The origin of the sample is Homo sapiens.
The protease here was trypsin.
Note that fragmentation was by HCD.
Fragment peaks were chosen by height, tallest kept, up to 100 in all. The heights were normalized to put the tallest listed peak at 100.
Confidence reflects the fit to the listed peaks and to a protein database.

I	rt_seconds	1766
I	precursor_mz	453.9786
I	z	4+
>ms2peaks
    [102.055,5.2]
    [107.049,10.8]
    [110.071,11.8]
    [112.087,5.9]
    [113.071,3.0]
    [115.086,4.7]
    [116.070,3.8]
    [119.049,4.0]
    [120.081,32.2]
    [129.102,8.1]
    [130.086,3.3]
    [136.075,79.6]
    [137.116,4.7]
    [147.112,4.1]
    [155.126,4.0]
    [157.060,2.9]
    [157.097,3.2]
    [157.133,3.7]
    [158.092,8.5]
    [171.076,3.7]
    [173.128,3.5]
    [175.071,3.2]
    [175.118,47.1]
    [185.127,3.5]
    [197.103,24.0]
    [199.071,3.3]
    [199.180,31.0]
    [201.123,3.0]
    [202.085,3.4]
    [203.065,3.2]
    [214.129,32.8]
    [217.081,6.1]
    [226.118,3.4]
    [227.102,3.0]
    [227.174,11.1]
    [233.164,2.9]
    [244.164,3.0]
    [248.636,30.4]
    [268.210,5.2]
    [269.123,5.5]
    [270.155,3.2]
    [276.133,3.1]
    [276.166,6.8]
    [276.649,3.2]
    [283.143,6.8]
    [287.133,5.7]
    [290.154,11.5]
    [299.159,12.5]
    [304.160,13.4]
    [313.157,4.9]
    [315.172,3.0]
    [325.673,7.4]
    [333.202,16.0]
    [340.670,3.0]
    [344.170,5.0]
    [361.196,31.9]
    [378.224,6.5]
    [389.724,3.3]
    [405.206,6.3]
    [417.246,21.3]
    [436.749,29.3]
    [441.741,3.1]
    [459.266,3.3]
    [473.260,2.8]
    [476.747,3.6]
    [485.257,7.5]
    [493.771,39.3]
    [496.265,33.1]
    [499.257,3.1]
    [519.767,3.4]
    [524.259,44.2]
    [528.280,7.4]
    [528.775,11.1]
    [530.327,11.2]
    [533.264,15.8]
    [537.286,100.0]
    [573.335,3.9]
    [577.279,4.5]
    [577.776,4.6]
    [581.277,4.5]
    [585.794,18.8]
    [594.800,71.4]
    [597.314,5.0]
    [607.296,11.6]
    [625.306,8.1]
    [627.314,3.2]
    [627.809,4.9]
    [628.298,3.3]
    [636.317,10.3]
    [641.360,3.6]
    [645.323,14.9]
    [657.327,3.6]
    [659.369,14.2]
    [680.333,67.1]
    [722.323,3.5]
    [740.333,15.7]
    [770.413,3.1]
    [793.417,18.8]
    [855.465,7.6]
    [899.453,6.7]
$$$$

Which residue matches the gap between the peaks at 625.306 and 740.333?
Spacing 115.027 -> aspartate (D), residue mass 115.027.

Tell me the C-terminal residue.
Arginine (R)

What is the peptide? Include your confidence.
* GRFYTDSNGREILER (prob. 0.99)

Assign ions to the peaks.
102.055 -> immonium E, 112.087 -> immonium R-NH3, 120.081 -> immonium F, 136.075 -> immonium Y, 158.092 -> y1-NH3+, 175.071 -> int(DS-CO), 175.118 -> y1+, 197.103 -> b2-NH3+, 199.071 -> int(TD-H2O), 199.180 -> int(IL-CO), 203.065 -> int(DS), 214.129 -> b2+, 217.081 -> int(TD), 227.174 -> int(IL), 287.133 -> y2-NH3+, 304.160 -> y2+, 313.157 -> b5++, 333.202 -> a3+, 344.170 -> b3-NH3+, 361.196 -> b3+, 417.246 -> y3+, 436.749 -> y7++, 485.257 -> y8-NH3++, 493.771 -> y8++, 496.265 -> a4+, 524.259 -> b4+, 528.280 -> y9-H2O++, 528.775 -> y9-NH3++, 530.327 -> y4+, 537.286 -> y9++, 585.794 -> y10-H2O++, 594.800 -> y10++, 597.314 -> a5+, 607.296 -> b5-H2O+, 625.306 -> b5+, 636.317 -> y11-H2O++, 641.360 -> y5-H2O+, 645.323 -> y11++, 659.369 -> y5+, 722.323 -> b6-H2O+, 740.333 -> b6+, 855.465 -> y7-NH3+

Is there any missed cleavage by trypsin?
Missed cleavage count: 2; located after R2 and R10.